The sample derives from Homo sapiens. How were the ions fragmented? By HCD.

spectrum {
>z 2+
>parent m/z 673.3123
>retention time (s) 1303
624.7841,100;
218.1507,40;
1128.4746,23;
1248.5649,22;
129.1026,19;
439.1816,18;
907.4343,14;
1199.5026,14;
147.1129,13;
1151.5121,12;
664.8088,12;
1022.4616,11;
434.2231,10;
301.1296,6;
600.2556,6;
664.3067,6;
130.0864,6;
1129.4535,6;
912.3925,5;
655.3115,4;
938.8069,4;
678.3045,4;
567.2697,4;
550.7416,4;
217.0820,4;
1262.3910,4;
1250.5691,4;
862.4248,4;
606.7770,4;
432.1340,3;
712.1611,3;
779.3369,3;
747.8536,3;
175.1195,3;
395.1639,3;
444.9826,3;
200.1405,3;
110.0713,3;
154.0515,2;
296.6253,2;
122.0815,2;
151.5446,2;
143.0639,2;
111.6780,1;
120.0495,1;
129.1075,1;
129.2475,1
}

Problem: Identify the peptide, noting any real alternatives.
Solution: PPEDKESESEAK
Posterior probability: 99%

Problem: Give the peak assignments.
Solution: y1-H2O at 129.1026, y1-NH3 at 130.0864, y1 at 147.1129, y2-H2O at 200.1405, int ES at 217.0820, y2 at 218.1507, y4 at 434.2231, b4 at 439.1816, b5 at 567.2697, b11++ at 600.2556, y11++ at 624.7841, prec-H2O++ at 664.3067, b6-H2O at 678.3045, y7 at 779.3369, y8 at 907.4343, b8 at 912.3925, y9 at 1022.4616, b10 at 1128.4746, y10 at 1151.5121, b11 at 1199.5026, y11 at 1248.5649

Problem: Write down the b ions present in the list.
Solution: b4, b5, b8, b10 and b11.

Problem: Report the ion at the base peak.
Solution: m/z 624.7841 is assigned as y11++, that is, the last 11 residues (PEDKESESEAK), charge 2+.

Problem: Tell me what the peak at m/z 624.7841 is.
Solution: m/z 624.7841, ion y11++, the last 11 residues (PEDKESESEAK), charge 2+.

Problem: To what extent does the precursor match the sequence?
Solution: Error +4.1 ppm vs. calculated m/z 673.3095.